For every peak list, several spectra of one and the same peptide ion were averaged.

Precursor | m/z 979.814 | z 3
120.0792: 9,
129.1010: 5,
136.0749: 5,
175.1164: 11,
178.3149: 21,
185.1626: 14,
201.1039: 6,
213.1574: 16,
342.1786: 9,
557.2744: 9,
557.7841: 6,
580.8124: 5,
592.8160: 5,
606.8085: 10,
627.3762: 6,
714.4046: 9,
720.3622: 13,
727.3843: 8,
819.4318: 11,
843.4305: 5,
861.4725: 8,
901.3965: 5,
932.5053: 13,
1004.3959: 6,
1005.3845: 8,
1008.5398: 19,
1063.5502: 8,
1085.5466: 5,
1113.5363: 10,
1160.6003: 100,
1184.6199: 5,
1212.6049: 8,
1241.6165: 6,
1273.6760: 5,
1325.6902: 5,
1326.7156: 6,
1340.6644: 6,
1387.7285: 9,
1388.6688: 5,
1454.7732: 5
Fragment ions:
175.1164: y1 +R
627.3762: y5
714.4046: y6 +S
861.4725: y7 +F
1008.5398: y8 +F
1004.3959: b9
120.0792: imm F
Match: MHGLGN[Deamidated]DFMVVDAVTQNVFFSPELIR
Confidence in the match: weak, 55%
Runners-up: anything else (weak, 45%)

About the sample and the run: The sample was taken from Escherichia coli. Precursors were fragmented using HCD.